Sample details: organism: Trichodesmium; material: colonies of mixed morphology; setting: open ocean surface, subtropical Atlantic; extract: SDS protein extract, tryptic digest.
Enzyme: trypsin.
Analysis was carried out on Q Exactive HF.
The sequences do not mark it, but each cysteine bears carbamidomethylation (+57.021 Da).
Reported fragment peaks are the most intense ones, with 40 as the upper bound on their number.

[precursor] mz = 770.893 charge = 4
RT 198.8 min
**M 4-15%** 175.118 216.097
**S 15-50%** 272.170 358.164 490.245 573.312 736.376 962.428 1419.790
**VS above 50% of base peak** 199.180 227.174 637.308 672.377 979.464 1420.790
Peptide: LLLDEIGLRVVSQATGDGTYNEVFM[Oxidation]APR
Assignment confidence: probable
Mods: oxidation on M25
Chemical formula: C135H218N36O44S
Fragment assignments:
637.308	y5
199.180	a2
979.464	y8
227.174	b2
672.377	y6-CH4SO
573.312	y5-CH4SO
272.170	y2
736.376	y6
490.245	y4
962.428	y8-NH3
216.097	internal SQ
175.118	y1